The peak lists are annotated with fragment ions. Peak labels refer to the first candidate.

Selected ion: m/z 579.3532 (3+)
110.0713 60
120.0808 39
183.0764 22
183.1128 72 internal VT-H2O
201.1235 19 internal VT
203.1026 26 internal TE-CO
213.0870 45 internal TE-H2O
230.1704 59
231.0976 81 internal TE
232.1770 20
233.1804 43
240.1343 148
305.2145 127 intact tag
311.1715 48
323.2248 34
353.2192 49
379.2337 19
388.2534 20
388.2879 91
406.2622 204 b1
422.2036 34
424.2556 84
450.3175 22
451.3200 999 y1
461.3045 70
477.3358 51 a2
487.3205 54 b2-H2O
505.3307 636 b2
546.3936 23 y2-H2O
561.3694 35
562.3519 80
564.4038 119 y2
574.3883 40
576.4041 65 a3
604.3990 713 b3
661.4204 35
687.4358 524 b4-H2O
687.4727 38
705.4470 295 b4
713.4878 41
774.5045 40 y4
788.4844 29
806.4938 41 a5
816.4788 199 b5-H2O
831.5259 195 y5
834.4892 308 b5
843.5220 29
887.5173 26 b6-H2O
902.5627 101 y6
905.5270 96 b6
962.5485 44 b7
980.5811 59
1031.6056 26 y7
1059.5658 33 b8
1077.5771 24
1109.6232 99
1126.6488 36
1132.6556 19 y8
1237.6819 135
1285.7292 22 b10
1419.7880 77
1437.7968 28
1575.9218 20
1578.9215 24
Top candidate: (+304.21)-TVVTEAGN(-17.03)LLK(+304.21), 75%; or anything else, 25%
Measured neutral mass: 1735.038 Da

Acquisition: Sample species: Rattus norvegicus. Conditions of this sample: material: hippocampus; time: aged (70 weeks old at start); tmt mix: ethanol gavage and water gavage rats; fraction: 8. The digesting enzyme was trypsin. The experiment used Q Exactive HF as its mass spectrometer.